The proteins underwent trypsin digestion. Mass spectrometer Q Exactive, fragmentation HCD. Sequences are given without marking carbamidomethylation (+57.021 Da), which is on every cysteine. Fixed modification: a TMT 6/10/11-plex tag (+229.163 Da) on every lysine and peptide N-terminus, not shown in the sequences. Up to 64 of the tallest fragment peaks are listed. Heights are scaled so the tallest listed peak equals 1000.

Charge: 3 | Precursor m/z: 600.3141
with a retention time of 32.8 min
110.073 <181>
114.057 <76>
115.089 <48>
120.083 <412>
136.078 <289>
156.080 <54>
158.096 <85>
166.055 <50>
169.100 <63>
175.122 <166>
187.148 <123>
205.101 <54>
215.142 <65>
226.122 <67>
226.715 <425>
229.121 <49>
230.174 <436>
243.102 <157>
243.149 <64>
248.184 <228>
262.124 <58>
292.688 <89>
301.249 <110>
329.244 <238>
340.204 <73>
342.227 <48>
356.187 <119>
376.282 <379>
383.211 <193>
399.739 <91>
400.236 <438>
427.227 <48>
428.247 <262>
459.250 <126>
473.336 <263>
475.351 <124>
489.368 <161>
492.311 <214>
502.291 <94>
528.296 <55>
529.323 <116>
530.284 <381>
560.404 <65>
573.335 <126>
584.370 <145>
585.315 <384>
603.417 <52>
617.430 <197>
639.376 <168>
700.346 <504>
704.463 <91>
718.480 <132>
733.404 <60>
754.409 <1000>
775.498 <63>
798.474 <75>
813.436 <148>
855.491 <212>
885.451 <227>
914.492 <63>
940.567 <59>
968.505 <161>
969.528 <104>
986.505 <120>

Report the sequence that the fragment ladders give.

Precursor at m/z 600.3141 and 3+, hence neutral mass 1797.920 Da.

The y-ion series, read from the C-terminus, with a start of 19.018 (water plus a proton):
y1 175.122: +156.104 = R
y 400.236: +225.114 = possibly P + Q (order not shown)
y 528.296: +128.060 = Q
y 585.315: +57.019 = G
y 700.346: +115.031 = D
y 813.436: +113.090 = L/I
y 914.492: +101.056 = T
Delta mass, final y ion to intact peptide (MH+): 884.44 = a gap, not read here

For the b series, read from the N-terminus and start from a proton (1.007):
b1 329.244: +328.237 = V with the terminal +229.16
b2 492.311: +163.067 = Y
b3 639.376: +147.065 = F
b4 754.409: +115.033 = D
b5 885.451: +131.042 = M
b6 986.505: +101.054 = T

The steps fix VYFDMTLDGQ(225.114 Da)R, where a mass stands for residues that they leave open. Each L may be isoleucine.

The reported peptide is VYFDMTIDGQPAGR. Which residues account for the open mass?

PAG weighs 225.111, for the gap of 225.114.
The peptide's calculated mass is 1797.892 Da.

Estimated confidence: 99%
Peak annotations: 754.41 = b4, 700.35 = y7, 400.24 = y4, 230.17 = tag ion, 120.08 = imm(F), 585.32 = y6, 136.08 = imm(Y), 329.24 = b1, 885.45 = b5, 492.31 = b2, 383.21 = y4-NH3, 639.38 = b3, 175.12 = y1, 813.44 = y8, 187.15 = internal TI-CO, 986.51 = b6, 301.25 = a1, 158.10 = y1-NH3, 226.12 = internal QP, 215.14 = internal TI, 914.49 = y9, 169.10 = internal PA, 528.30 = y5, 229.12 = internal ID